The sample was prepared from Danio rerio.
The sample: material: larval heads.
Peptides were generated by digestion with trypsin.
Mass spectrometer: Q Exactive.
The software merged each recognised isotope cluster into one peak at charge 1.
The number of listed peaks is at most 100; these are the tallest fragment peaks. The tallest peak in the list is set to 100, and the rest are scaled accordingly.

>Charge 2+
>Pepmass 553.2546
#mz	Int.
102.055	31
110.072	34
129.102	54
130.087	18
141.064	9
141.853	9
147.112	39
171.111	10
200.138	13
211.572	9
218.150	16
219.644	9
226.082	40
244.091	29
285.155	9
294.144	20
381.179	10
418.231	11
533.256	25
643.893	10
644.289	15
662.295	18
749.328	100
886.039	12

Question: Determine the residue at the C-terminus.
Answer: Residue: lysine (K).

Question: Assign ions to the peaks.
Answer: y(1)+ (147.112), y(2)+ (218.150), y(4)+ (418.231), y(5)+ (533.256), y(6)+ (662.295), y(7)+ (749.328), b(2)+ (244.091), y(1)-H2O+ (129.102), y(1)-NH3+ (130.087), y(2)-H2O+ (200.138), y(6)-H2O+ (644.289), b(2)-H2O+ (226.082), a(1)+ (102.055)

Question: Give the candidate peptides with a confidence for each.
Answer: ENLSEDEAAK
Estimated confidence: confident
Lower-ranked matches: none in contention

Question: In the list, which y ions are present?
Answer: y1, y2, y4, y5, y6 and y7.

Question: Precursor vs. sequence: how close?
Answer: Theory gives m/z 553.2540; the error is then +1.0 ppm.